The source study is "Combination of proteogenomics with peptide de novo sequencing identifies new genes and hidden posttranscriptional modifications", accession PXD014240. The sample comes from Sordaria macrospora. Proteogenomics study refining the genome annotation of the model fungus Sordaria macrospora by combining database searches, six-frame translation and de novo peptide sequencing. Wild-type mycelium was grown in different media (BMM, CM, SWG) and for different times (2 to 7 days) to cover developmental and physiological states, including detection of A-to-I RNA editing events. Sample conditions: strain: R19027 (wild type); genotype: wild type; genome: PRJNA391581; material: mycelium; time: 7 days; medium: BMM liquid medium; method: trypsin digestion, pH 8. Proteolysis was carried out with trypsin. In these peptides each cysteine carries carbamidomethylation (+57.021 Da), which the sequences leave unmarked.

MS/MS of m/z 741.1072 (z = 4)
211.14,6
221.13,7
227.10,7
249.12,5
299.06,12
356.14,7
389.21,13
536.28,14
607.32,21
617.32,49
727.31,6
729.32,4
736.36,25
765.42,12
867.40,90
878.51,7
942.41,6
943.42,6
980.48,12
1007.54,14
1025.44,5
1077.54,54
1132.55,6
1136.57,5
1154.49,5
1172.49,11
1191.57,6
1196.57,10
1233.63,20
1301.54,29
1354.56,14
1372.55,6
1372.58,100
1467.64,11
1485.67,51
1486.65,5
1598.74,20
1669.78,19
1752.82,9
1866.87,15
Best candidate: KGGHESMSQTEEAILATNPIMEAFGNAK
Certainty: near certain, 99%
Elemental formula: C125H201N35O44S2; Mass error: -0.4 ppm; Share of listed intensity explained: 75%; From protein: Uncharacterized protein (SMACR_04508, A0A8S8ZUT6); Residues: 200-227; Species: Sordaria macrospora; Measured neutral mass: 2960.400 Da; Order not fixed by the main ion series: K1-M7, S8-Q9, T10-E11, G25-K28
Fragment ions: internal PI 211.14, y_4 389.21, y_5 536.28, y_6 607.32, b_7 727.31, y_7 736.36, y_8 867.40, b_9 942.41, y_9 980.48, b_10-H2O 1025.44, y_10 1077.54, b_11-H2O 1154.49, b_11 1172.49, y_11 1191.57, b_12 1301.54, b_13-H2O 1354.56, b_13 1372.58, b_14-H2O 1467.64, b_14 1485.67, b_15 1598.74, b_16 1669.78, b_17-H2O 1752.82, b_18-H2O 1866.87